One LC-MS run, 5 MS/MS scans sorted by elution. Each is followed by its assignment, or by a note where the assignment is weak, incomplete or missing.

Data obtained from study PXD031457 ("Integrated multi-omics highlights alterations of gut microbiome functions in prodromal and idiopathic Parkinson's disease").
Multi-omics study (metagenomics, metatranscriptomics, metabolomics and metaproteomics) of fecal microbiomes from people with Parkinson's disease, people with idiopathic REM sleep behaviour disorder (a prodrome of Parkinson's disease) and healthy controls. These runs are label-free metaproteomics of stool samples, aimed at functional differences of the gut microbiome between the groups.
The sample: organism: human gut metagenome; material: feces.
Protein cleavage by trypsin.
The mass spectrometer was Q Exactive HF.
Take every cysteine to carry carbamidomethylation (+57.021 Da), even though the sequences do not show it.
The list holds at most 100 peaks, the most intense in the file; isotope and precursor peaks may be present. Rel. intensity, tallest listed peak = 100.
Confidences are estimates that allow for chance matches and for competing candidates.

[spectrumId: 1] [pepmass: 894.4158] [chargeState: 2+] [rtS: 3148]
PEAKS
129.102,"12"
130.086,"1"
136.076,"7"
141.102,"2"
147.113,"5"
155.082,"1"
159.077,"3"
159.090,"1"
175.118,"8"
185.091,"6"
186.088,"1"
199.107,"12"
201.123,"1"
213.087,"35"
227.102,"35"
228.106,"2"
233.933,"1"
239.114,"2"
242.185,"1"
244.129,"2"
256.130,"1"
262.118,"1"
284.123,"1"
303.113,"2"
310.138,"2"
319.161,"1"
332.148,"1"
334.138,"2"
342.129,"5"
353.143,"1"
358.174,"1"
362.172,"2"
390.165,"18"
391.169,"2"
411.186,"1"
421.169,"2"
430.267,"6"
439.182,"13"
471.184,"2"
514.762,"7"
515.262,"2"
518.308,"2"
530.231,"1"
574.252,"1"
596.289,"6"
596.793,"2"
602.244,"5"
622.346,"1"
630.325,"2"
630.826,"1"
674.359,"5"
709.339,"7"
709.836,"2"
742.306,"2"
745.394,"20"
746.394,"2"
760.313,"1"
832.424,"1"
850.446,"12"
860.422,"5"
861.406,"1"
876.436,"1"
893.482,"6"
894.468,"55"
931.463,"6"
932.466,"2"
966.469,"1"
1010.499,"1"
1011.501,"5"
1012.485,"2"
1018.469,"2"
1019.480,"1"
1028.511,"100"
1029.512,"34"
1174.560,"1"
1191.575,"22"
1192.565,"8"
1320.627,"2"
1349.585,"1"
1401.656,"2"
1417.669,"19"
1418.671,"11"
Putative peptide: GTPDPEYPADASQNGIR (prob. 99%)
Modifications: none; Bonds covered: 11 of 16
Fragment matches: 1028.511 = y10, 213.087 = internal-PD, 227.102 = internal-PE, 1029.512 = y10 13C, 1191.575 = y11, 745.394 = y7, 1417.669 = y13, 390.165 = internal-PEY, 439.182 = internal-PDPE, 199.107 = internal-TP, 1418.671 = y13 13C, 175.118 = y1, 514.762 = y10^2, 136.076 = Y immonium, 709.339 = y13^2, 931.463 = y9, 596.289 = y11^2, 185.091 = internal-PD-CO, 674.359 = y6, 342.129 = internal-DPE, 602.244 = internal-PDPEY, 860.422 = y8, 159.077 = b2, 596.793 = y11^2 13C, 228.106 = internal-PE 13C, 746.394 = y7 13C, 932.466 = y9 13C, 1320.627 = y12, 742.306 = b7-H2O, 391.169 = internal-PEY 13C, 515.262 = y10^2 13C, 709.836 = y13^2 13C, 310.138 = internal-PDP, 1010.499 = y10-H2O, 1174.560 = y11-NH3, 353.143 = b4-H2O, 411.186 = internal-TPDP, 760.313 = b7, 284.123 = internal-PAD, 256.130 = b3

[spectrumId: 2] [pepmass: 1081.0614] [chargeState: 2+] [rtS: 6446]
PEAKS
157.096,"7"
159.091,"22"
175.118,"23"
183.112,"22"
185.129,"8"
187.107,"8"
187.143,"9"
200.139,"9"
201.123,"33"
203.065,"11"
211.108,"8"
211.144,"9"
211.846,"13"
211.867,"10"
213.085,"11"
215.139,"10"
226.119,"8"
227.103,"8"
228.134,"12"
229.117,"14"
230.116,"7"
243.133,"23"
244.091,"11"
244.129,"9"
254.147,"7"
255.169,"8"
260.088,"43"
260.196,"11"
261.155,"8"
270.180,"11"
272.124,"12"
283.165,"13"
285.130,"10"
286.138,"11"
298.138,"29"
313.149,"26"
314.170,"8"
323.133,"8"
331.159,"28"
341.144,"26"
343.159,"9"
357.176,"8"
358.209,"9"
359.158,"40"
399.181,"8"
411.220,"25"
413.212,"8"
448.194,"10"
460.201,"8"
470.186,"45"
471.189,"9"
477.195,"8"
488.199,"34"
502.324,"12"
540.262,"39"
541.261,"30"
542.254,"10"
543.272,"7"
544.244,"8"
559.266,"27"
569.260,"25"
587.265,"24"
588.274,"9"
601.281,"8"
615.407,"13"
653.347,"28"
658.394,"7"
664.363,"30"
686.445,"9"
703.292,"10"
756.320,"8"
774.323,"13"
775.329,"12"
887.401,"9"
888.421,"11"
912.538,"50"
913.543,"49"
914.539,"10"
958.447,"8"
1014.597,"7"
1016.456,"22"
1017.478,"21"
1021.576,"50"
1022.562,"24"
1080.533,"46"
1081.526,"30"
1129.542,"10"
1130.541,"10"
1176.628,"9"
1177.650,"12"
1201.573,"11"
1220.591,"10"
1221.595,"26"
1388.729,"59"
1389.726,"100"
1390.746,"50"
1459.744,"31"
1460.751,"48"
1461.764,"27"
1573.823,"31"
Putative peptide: EVSDGVIAPDYTPEALEILK with an M+2 precursor (prob. 70%); or EVSDGVIAPDYTPEAIEILK with an M+2 precursor (prob. 30%)
Mass alone cannot separate the I and L versions.
Fragment matches (first sequence): 1389.726 = y12 13C, 1388.729 = y12, 912.538 = y8, 913.543 = y8 13C, 1460.751 = y13 13C, 470.186 = b5-H2O, 260.088 = internal-SDG, 359.158 = internal-VSDG, 540.262 = internal-PEALE, 488.199 = b5, 201.123 = a2, 1459.744 = y13, 541.261 = internal-PEALE 13C, 298.138 = b3-H2O, 653.347 = internal-PEALEI, 1461.764 = y13 13C2, 411.220 = internal-PEAL, 569.260 = b6-H2O, 587.265 = b6, 229.117 = b2, 615.407 = y5, 272.124 = internal-DGV, 502.324 = y4, 260.196 = y2, 270.180 = internal-GVI, 703.292 = internal-PDYTPE, 914.539 = y8 13C2, 588.274 = b6 13C, 686.445 = y6, 1176.628 = y10, 471.189 = b5-H2O 13C, 460.201 = a5, 477.195 = internal-PDYT, 314.170 = internal-EAL, 211.108 = b2-H2O

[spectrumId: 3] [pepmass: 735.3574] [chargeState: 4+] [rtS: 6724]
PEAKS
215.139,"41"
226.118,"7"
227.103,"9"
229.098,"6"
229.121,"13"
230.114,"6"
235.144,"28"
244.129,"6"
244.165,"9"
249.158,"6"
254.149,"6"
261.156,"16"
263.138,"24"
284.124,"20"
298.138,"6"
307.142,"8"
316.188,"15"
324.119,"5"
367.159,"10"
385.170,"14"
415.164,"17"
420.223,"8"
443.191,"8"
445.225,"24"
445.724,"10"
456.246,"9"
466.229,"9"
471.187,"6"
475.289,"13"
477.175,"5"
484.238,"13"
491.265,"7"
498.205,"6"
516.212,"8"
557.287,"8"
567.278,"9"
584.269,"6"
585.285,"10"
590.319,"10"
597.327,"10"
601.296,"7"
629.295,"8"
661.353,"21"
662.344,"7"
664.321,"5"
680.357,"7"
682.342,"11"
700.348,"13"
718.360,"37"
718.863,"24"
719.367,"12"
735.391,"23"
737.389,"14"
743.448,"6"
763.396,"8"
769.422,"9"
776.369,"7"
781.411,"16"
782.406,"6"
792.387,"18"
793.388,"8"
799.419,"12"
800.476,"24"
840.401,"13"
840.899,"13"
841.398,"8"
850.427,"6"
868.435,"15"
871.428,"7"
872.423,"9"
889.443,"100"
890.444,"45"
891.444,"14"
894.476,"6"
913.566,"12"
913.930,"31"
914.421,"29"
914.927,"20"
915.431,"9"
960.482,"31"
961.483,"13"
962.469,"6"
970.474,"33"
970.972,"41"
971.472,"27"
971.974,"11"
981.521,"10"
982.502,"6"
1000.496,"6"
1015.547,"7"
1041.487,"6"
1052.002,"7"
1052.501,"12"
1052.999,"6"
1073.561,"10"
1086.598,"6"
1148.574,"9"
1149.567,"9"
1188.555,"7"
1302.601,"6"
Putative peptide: TLTPADTVISAASCTTNCLAPMADTLNK with an M+1 precursor (prob. 90%)
Modifications: only the fixed ones; Bonds covered: 12 of 27
Fragment matches: 889.443 = y8, 890.444 = y8 13C, 215.139 = b2, 960.482 = y9, 445.225 = y8^2, 661.353 = y6, 284.124 = internal-PAD, 792.387 = y7, 415.164 = internal-PMAD, 781.411 = b8-H2O, 261.156 = y2, 316.188 = b3, 385.170 = internal-TPAD, 891.444 = y8 13C2, 475.289 = y4, 484.238 = internal-PADTV, 961.483 = y9 13C, 700.348 = b7, 799.419 = b8, 682.342 = b7-H2O, 590.319 = y5, 1073.561 = y10, 981.521 = b10-H2O, 445.724 = y8^2 13C, 597.327 = internal-PADTVI, 872.423 = y8-NH3, 629.295 = internal-PMADTL, 516.212 = internal-PMADT, 793.388 = y7 13C, 871.428 = y8-H2O, 894.476 = b9-H2O, 230.114 = internal-SAA, 1302.601 = y25-H2O^2, 244.129 = y2-NH3, 477.175 = internal-CTTN

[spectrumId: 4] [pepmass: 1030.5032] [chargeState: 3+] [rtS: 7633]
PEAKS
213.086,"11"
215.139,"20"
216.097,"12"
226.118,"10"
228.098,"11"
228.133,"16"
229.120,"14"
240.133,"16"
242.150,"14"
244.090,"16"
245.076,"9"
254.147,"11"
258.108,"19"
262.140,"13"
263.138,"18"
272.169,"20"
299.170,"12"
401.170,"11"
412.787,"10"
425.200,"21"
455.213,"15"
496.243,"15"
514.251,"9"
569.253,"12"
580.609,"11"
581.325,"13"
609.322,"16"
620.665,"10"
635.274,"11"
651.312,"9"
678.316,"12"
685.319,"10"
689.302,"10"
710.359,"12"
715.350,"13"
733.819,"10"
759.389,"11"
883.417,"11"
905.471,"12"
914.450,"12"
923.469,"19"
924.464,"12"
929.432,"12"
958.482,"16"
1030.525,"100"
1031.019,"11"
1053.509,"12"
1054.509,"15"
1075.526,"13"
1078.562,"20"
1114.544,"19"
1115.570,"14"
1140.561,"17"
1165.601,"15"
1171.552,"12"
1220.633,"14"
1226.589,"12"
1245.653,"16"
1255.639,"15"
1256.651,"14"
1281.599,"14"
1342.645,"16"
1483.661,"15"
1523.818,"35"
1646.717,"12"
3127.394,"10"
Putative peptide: DPENLKWDEVGAEYVVESTGLFLAYDK with an M+2 precursor (prob. 90%)
Modifications: none; Bonds covered: 9 of 26
Fragment matches: 425.200 = y3, 609.322 = y5, 496.243 = y4, 1483.661 = b13, 262.140 = y2, 1226.589 = y11-NH3, 569.253 = b5, 1646.717 = b14, 883.417 = b7, 213.086 = b2, 733.819 = b13-NH3^2

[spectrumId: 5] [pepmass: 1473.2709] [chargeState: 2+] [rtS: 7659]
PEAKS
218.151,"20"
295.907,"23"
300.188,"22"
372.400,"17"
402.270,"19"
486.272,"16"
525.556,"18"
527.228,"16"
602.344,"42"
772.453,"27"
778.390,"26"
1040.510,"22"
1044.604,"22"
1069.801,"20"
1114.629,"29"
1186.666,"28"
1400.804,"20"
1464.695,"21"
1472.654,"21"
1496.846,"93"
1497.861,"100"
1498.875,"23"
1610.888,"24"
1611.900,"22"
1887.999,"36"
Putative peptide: TVVWNGPM(ox)GVFENPTLAAGTLAVAEALAK with an M+2 precursor (prob. 80%); or TVVWNGP(ox)MGVFENPTLAAGTLAVAEALAK with an M+2 precursor (prob. 5%)
Positional isomers that this scan does not fully resolve.
Fragment matches (first sequence): 1497.861 = y16 13C, 1496.846 = y16, 602.344 = y6, 1114.629 = y12, 772.453 = y8, 1610.888 = y17, 1498.875 = y16 13C2, 300.188 = b3, 1611.900 = y17 13C, 218.151 = y2, 402.270 = y4, 486.272 = b4